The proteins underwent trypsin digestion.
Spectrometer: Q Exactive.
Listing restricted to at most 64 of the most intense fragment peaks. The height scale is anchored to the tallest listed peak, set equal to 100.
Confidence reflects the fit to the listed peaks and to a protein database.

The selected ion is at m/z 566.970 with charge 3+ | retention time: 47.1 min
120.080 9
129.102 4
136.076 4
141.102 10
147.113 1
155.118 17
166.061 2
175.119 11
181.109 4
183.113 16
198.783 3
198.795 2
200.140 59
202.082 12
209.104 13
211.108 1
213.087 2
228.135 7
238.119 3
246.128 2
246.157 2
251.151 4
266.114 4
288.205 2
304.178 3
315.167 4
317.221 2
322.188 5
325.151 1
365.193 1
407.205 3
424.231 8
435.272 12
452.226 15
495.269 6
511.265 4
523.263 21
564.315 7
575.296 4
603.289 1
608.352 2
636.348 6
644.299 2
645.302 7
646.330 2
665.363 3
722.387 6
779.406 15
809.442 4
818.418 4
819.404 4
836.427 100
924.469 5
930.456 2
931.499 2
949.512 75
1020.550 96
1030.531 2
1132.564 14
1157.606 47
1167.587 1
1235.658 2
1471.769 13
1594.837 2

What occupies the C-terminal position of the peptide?
Arginine, R.

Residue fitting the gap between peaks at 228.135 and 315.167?
The gap comes to 87.032. The residue that fits is serine (S), residue mass 87.032.

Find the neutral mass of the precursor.
1697.888 Da = 3 × (m/z − 1.00728).

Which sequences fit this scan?
NISNIHAIGGGTEFLR
Confidence in the match: 0.99

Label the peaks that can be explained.
120.080 is imm. F | 175.119 is y1 | 181.109 is internal-HA-CO | 200.140 is a2 | 202.082 is internal-SN | 209.104 is internal-HA | 211.108 is b2-NH3 | 228.135 is b2 | 251.151 is internal-IH | 288.205 is y2 | 315.167 is b3 | 322.188 is internal-IHA | 365.193 is internal-NIH | 435.272 is y3 | 452.226 is internal-SNIH | 564.315 is y4 | 665.363 is y5 | 722.387 is y6 | 779.406 is y7 | 818.418 is y8-H2O | 819.404 is y8-NH3 | 836.427 is y8 | 931.499 is y9-H2O | 949.512 is y9 | 1020.550 is y10 | 1157.606 is y11 | 1471.769 is y14

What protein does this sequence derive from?
FAD binding domain in molybdopterin dehydrogenase (FUT82_16250, A0A0B7H284, Treponema phagedenis), residues 25 to 40.

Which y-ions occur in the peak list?
y1, y2, y3, y4, y5, y6, y7, y8, y9, y10, y11 and y14.

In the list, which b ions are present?
b2 and b3.

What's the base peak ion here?
What appears at m/z 836.427 is y8, namely the last 8 residues (GGGTEFLR), charge 1+.